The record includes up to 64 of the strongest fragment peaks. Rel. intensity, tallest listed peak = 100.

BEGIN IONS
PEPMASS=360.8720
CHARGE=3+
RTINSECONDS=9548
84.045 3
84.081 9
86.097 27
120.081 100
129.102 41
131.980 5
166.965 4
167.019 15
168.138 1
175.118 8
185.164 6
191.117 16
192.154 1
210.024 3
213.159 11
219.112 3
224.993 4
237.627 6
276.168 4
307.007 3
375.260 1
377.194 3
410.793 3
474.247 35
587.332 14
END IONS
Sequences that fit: {"FAFKLPAMR": 0.99}
Modified residues: none; Organism: Pseudomonas putida; Observed mass: 1079.594 Da
Ions assigned: y1 (175.118), y3 (377.194), y4 (474.247), y4²⁺ (237.627), y5 (587.332), b2 (219.112), a2 (191.117), int(FK) (276.168), immonium K-NH3 (84.081), immonium L/I (86.097), immonium F (120.081)

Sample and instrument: The sample derives from Pseudomonas putida KT2440. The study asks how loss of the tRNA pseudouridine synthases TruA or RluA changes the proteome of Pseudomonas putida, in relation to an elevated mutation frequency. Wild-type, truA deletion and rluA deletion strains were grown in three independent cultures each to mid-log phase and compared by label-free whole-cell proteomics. The sample: strain: PaW85 (KT2440 isogenic); material: whole cells; genotype: rluA deletion; medium: M9 glucose + casamino acids; time: mid-log phase. Digested with trypsin. The instrument in this experiment was LTQ Orbitrap XL.